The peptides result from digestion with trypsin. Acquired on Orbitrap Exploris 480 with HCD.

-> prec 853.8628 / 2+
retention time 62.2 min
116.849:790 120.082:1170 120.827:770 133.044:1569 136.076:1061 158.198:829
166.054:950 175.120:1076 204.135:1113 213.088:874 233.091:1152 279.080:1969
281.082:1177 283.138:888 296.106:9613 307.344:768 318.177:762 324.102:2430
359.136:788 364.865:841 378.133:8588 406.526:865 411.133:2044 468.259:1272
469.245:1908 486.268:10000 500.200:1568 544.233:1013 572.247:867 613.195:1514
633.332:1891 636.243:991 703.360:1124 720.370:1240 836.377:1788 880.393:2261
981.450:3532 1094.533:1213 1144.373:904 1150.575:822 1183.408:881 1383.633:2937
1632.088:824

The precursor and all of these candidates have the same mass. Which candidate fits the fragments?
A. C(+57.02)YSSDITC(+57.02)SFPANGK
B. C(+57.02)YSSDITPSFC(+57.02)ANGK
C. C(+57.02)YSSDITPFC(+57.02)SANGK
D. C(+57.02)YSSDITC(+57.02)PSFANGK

The peptide is C(+57.02)YSSDITC(+57.02)SFPANGK (A).

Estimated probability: 0.99
Annotated peaks: 120.08: imm F, 133.04: a1, 136.08: imm Y, 204.14: y2, 283.14: internal PAN, 296.11: a2, 318.18: y3, 324.10: b2, 411.13: b3, 469.25: y5-NH3, 486.27: y5, 613.20: b5, 633.33: y6, 720.37: y7, 880.39: y8, 981.45: y9, 1094.53: y10, 1383.63: y13